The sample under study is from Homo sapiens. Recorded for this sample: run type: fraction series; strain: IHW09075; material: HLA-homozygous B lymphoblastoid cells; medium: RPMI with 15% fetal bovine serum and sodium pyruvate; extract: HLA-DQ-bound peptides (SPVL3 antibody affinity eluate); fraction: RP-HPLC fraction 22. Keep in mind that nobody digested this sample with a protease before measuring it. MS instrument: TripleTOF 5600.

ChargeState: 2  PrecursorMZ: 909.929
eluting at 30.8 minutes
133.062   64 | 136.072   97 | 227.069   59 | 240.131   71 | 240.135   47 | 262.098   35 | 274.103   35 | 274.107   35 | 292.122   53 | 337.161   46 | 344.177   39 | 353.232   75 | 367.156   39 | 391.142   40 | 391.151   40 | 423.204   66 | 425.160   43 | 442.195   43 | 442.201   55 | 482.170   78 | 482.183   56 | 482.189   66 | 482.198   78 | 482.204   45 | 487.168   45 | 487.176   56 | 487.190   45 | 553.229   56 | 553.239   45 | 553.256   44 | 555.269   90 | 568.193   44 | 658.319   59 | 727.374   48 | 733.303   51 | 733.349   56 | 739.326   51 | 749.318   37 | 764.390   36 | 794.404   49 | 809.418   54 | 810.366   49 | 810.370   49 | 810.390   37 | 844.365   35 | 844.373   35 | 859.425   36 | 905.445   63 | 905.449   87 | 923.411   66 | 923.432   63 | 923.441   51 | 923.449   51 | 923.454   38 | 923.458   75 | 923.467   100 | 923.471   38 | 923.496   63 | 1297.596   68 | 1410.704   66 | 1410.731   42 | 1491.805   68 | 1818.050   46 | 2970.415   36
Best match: EPSADAPAALYQTIEEN
Est. probability: 90%
Modifications: none | Calculated monoisotopic mass: 1817.8319 Da | Share of listed intensity explained: 27% | Cleavages seen: 7 of 16 | Species: Homo sapiens | Measured neutral mass: 1817.843 Da
Fragment assignments:
133.062   64 y1+ | 136.072   97 ? | 227.069   59 ? | 240.131   71 ? | 240.135   47 internal APA | 262.098   35 y2+ | 274.103   35 internal SAD | 274.107   35 ? | 292.122   53 ? | 337.161   46 ? | 344.177   39 internal TIE | 353.232   75 ? | 367.156   39 b4-H2O+ | 391.142   40 y3+ | 391.151   40 ? | 423.204   66 ? | 425.160   43 ? | 442.195   43 internal PSADA | 442.201   55 ? | 482.170   78 ? | 482.183   56 ? | 482.189   66 b5-H2O+ | 482.198   78 ? | 482.204   45 ? | 487.168   45 ? | 487.176   56 ? | 487.190   45 y4-NH3+ | 553.229   56 b6-H2O+ | 553.239   45 ? | 553.256   44 ? | 555.269   90 ? | 568.193   44 ? | 658.319   59 ? | 727.374   48 ? | 733.303   51 ? | 733.349   56 y6+ | 739.326   51 b8+ | 749.318   37 ? | 764.390   36 ? | 794.404   49 ? | 809.418   54 ? | 810.366   49 b9+ | 810.370   49 ? | 810.390   37 ? | 844.365   35 ? | 844.373   35 ? | 859.425   36 ? | 905.445   63 b10-H2O+ | 905.449   87 ? | 923.411   66 ? | 923.432   63 ? | 923.441   51 ? | 923.449   51 b10+ | 923.454   38 ? | 923.458   75 ? | 923.467   100 ? | 923.471   38 ? | 923.496   63 ? | 1297.596   68 b13-H2O+ | 1410.704   66 b14-H2O+ | 1410.731   42 ? | 1491.805   68 ? | 1818.050   46 ? | 2970.415   36 ?